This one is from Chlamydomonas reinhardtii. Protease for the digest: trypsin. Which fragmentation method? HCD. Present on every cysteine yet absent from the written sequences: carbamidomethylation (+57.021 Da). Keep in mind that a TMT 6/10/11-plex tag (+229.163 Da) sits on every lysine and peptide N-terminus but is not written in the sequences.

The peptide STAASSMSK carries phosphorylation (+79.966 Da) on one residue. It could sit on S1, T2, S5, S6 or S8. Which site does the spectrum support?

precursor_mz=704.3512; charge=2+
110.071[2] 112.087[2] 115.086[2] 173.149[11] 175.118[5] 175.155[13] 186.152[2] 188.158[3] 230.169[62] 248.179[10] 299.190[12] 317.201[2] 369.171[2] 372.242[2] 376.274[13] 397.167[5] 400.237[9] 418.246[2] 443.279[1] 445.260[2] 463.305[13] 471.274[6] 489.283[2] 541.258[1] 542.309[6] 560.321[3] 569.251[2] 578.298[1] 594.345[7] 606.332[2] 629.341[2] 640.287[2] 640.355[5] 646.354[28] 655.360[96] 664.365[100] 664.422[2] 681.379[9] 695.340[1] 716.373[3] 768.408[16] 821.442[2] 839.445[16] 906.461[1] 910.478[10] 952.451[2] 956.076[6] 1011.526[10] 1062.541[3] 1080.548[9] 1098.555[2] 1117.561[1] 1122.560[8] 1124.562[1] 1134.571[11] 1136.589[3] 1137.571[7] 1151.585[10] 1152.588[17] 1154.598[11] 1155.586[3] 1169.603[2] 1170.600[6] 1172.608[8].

S1 is the modified position, so the peptide reads S[Phospho]TAASSMSK. Take b1 at 397.167 and y8 at 1011.526: this evidence fits S1 and not T2. A modification at S1 accounts for y5 at 768.408, y6 at 839.445 and y7 at 910.478, whereas one at S5 does not. Ion(s) y5 at 768.408, y6 at 839.445 and y7 at 910.478: match for S1, no match for S6.

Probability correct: 0.98
Ion assignments: 655.360 is precursor-H3PO4^2+; 230.169 is whole tag; 839.445 is y6; 768.408 is y5; 463.305 is y2; 376.274 is y1; 910.478 is y7; 1011.526 is y8; 681.379 is y4; 400.237 is b2-H3PO4; 594.345 is y3; 471.274 is b3-H3PO4; 542.309 is b4-H3PO4; 397.167 is b1; 716.373 is b6-H3PO4; 569.251 is b3; 629.341 is b5-H3PO4; 640.287 is b4; 369.171 is a1; 821.442 is y6-H2O; 695.340 is precursor-H2O^2+; 541.258 is a3